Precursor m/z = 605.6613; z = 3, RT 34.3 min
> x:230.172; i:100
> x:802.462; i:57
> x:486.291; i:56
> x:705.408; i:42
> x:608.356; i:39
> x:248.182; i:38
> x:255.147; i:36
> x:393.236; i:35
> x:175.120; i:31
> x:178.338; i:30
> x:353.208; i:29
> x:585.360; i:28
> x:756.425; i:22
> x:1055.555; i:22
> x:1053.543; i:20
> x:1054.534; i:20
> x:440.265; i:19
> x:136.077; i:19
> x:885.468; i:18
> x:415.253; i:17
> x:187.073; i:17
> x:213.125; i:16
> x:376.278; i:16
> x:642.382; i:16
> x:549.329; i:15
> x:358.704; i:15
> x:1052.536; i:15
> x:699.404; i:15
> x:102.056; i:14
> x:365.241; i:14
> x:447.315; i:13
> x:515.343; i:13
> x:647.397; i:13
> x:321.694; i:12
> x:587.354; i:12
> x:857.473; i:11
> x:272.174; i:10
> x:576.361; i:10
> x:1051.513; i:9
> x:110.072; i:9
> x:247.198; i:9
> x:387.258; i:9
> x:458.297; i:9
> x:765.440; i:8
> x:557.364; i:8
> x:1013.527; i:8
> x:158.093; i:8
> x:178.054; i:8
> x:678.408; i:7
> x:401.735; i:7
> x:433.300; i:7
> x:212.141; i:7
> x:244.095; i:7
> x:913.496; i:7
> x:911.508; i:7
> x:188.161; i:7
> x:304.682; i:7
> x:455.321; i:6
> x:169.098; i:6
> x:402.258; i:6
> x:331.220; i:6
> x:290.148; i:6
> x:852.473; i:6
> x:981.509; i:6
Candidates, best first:
1) (+229.16)-GGAAVGGGEQPPPAPAPR (prob. 99%)
Modifications: a TMT 6/10/11-plex tag on the N-terminus
Molecular formula: C76[13C]4H128N23[15N]O24
Calculated monoisotopic mass: 1813.9638 Da
Bond coverage: 13 of 17
Observed mass: 1813.962 Da
Matched peaks:
- y1, 175.120
- y2, 272.174
- y4, 440.265
- y6, 608.356
- y6(2+), 304.682
- y7, 705.408
- y7(2+), 353.208
- y8, 802.462
- y8(2+), 401.735
- b3, 415.253
- b4, 486.291
- b5, 585.360
- b6, 642.382
- b7, 699.404
- b8, 756.425
- b9, 885.468
- b10, 1013.527
- y1-NH3, 158.093
- y2-NH3, 255.147
- y9-NH3, 913.496
- a3, 387.258
- a4, 458.297
- a5, 557.364
- a9, 857.473
- internal PA, 169.098
- internal GE, 187.073
- internal GGE, 244.095
- imm. E, 102.056
- intact tag, 230.172

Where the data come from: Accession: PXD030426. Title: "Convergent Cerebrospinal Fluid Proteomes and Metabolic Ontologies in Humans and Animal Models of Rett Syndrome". The study covers Homo sapiens and Rattus norvegicus. Digest: trypsin. Instrument = Orbitrap Fusion Lumos; fragmentation = HCD.